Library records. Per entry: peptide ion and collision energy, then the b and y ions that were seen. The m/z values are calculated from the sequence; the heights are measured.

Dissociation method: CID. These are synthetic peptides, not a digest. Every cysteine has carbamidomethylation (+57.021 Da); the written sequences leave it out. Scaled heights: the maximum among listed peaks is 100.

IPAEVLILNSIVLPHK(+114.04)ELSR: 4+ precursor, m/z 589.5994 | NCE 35
211.144  1 [b2]
262.151  2 [y2]
327.514  2 [y7^3]
373.711  2 [y5^2]
375.235  2 [y3]
398.231  5 [y9^3]
411.224  2 [b4]
435.926  11 [y10^3]
442.241  11 [y6^2]
464.937  9 [y11^3]
490.767  100 [y7^2]
502.951  28 [y12^3]
504.278  5 [y4]
510.292  9 [b5]
540.646  24 [y13^3]
547.309  49 [y8^2]
578.340  6 [y14^3]
596.844  94 [y9^2]
616.035  1 [y15^3]
623.376  30 [b6]
649.058  3 [y16^3]
653.385  38 [y10^2]
696.902  43 [y11^2]
698.749  2 [b18^3]
715.751  10 [y18^3]
727.760  1 [b19^3]
736.460  81 [b7]
746.416  15 [y5]
748.102  18 [y19^3]
753.923  51 [y12^2]
805.487  1 [b15^2]
810.465  9 [y13^2]
849.544  18 [b8]
867.007  2 [y14^2]
883.474  2 [y6]
963.587  6 [b9]
980.527  10 [y7]
1050.619  9 [b10]
1093.611  1 [y8]

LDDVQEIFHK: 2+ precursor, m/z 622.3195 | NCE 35
229.118  13 [b2]
284.172  17 [y2]
344.145  60 [b3]
401.216  6 [y6^2]
431.240  53 [y3]
443.214  18 [b4]
450.751  16 [y7^2]
508.264  91 [y8^2]
544.324  47 [y4]
549.267  9 [b9^2]
565.777  71 [y9^2]
571.272  19 [b5]
673.367  68 [y5]
700.315  22 [b6]
801.425  100 [y6]
813.399  16 [b7]
900.494  32 [y7]
960.467  9 [b8]
1015.521  30 [y8]
1097.526  34 [b9]
1130.548  10 [y9]

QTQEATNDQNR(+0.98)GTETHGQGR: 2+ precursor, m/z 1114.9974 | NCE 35
417.220  10 [y4]
487.215  1 [b4]
554.279  9 [y5]
644.282  2 [b11^2]
655.327  15 [y6]
659.299  2 [b6]
728.830  1 [y13^2]
773.342  1 [b7]
784.370  7 [y7]
785.851  4 [y14^2]
871.894  15 [y16^2]
885.417  6 [y8]
888.369  8 [b8]
936.415  2 [y17^2]
942.439  100 [y9]
999.431  3 [b18^2]
1000.444  3 [y18^2]
1016.428  2 [b9]
1050.968  2 [y19^2]
1099.524  15 [y10]
1130.471  2 [b10]
1213.567  7 [y11]
1287.556  1 [b11]
1341.625  22 [y12]
1456.652  5 [y13]
1570.695  2 [y14]
1671.743  3 [y15]
1675.715  1 [b15]
1742.780  2 [y16]
1812.774  2 [b16]
1871.823  1 [y17]

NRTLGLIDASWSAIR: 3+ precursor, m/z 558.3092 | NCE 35
175.119  14 [y1]
243.145  1 [b4^2]
271.151  3 [b2]
288.203  42 [y2]
316.679  11 [y5^2]
328.198  6 [b6^2]
359.240  61 [y3]
360.195  21 [y6^2]
372.199  2 [b3]
384.740  46 [b7^2]
395.714  8 [y7^2]
442.253  33 [b8^2]
446.272  100 [y4]
453.227  20 [y8^2]
477.772  55 [b9^2]
485.283  6 [b4]
509.769  12 [y9^2]
521.288  62 [b10^2]
542.305  7 [b5]
594.822  2 [y11^2]
614.328  33 [b11^2]
632.352  94 [y5]
651.364  1 [y12^2]
655.389  59 [b6]
657.844  95 [b12^2]
693.362  73 [b13^2]
701.888  8 [y13^2]
719.383  71 [y6]
749.904  81 [b14^2]
768.473  30 [b7]
790.421  17 [y7]
883.500  12 [b8]
905.448  33 [y8]
954.537  8 [b9]
1018.532  2 [y9]
1041.569  6 [b10]